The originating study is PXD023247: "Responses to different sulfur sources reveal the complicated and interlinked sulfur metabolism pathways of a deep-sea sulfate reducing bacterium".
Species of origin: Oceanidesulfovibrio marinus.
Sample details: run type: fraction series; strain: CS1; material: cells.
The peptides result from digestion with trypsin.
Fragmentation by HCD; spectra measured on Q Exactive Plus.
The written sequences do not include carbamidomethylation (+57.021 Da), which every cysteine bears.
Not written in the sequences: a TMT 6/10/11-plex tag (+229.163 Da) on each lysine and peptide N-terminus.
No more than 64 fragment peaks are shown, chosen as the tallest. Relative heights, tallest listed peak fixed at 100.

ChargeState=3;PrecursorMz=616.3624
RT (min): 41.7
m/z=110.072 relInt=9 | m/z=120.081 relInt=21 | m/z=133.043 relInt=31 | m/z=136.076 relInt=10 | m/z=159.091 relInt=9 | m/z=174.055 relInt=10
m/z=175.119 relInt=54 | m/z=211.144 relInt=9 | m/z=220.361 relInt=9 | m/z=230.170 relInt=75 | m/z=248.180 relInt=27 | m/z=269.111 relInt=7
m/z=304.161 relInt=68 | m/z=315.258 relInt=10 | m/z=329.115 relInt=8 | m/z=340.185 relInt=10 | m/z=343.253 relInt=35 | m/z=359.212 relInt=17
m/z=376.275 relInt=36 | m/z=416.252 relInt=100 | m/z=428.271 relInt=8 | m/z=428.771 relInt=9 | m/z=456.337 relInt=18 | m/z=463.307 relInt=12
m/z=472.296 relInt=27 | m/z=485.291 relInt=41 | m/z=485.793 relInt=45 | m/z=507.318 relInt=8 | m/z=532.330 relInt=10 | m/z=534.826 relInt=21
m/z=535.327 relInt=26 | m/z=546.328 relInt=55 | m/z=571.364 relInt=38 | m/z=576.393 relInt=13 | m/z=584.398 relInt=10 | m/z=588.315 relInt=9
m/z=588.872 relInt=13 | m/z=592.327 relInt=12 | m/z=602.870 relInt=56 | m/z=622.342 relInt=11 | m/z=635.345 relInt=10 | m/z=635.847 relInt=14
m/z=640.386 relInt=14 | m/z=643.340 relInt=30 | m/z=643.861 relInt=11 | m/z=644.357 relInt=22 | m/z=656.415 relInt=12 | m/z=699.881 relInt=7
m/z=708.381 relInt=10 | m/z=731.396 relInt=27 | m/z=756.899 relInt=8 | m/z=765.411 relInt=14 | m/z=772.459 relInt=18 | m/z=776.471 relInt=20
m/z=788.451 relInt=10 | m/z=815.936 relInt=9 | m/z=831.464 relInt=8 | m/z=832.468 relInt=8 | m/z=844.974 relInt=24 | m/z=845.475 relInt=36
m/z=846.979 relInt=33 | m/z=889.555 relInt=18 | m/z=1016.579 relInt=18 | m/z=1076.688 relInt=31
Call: EKDIFIPLEER
Certainty: high
Monoisotopic mass: 1846.0606 Da; Backbone bonds with an ion: 6 of 10; Order not fixed by the main ion series: K2-D3, I4-F5, P7-E9
Ion assignments:
| m/z | ion |
|---|---|
| 175.12 | y1 |
| 304.16 | y2 |
| 643.34 | y5 |
| 1016.58 | y8 |
| 359.21 | b1 |
| 416.25 | b3++ |
| 546.33 | b5++ |
| 602.87 | b6++ |
| 772.46 | b9++ |
| 340.19 | internal PLE |
| 120.08 | immonium F |
| 230.17 | intact tag |